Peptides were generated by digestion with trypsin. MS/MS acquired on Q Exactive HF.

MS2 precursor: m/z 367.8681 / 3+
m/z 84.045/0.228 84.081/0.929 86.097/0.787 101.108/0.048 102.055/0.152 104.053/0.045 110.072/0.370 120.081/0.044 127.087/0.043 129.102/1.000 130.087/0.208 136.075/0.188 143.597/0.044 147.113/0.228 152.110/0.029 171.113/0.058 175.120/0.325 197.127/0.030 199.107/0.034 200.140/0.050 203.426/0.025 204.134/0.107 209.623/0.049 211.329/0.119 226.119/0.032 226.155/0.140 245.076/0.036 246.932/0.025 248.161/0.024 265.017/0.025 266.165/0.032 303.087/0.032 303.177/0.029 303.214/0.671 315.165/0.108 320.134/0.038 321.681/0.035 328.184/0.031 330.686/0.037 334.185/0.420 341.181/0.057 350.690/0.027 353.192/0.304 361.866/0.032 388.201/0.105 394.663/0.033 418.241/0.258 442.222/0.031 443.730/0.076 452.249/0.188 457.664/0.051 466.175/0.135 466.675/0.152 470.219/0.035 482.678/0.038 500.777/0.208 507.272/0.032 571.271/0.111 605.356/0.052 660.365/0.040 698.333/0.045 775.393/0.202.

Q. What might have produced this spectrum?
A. TPKDEIDKR 99%

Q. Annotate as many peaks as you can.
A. 84.05 Imm-E-H2O, 84.08 Imm-K-NH3, 86.10 Imm-L/I, 101.11 Imm-K, 102.06 Imm-E, 143.60 y2-NH3(2+), 152.11 y2(2+), 171.11 a2, 175.12 y1, 199.11 b2, 209.62 y3(2+), 266.17 y4(2+), 303.21 y2, 321.68 y5-H2O(2+), 330.69 y5(2+), 334.19 y8(3+), 341.18 int. PKD, 361.87 precursor-H2O(3+), 388.20 y6(2+), 418.24 y3, 442.22 b4, 443.73 y7-NH3(2+), 452.25 y7(2+), 500.78 y8(2+), 571.27 b5, 660.37 y5, 698.33 int. PKDEID, 775.39 y6